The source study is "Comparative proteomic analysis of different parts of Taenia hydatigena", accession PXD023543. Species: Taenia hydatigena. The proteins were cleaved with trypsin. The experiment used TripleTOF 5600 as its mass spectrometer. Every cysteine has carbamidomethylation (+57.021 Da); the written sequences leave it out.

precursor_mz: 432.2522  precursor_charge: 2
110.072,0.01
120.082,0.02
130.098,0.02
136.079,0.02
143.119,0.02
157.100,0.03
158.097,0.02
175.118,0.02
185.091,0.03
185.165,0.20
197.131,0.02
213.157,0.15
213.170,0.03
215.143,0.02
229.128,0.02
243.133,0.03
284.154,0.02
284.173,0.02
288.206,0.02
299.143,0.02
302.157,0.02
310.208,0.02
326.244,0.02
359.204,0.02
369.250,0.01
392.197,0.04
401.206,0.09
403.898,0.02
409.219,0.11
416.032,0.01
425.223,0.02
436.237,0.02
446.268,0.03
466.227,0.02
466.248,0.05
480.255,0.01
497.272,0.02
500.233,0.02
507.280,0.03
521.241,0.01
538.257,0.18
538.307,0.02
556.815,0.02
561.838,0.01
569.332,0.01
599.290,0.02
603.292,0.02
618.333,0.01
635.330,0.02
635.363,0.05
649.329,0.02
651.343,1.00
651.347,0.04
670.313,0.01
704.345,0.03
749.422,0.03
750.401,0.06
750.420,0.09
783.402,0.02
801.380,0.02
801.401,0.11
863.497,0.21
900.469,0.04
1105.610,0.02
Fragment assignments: y1 = 175.118, a2 = 185.165, b2 = 213.157, y2-17 = 229.128, b3 = 326.244, y3-17 = 392.197, y3 = 409.219, y4-17 = 521.241, y4 = 538.257, y5 = 651.347, y6 = 750.420, parent = 863.497
Putative peptide: IVIEYAR
Conf.: 98%
Competing matches: none in contention
Modified residues: none | Molecular formula: C40H66N10O11 | Calculated monoisotopic mass: 862.4913 Da | Share of listed intensity explained: 32% | Bonds covered: 5 of 6 | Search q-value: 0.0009 | Neutral mass: 862.490 Da | Stretches of unproven order: Y5-A6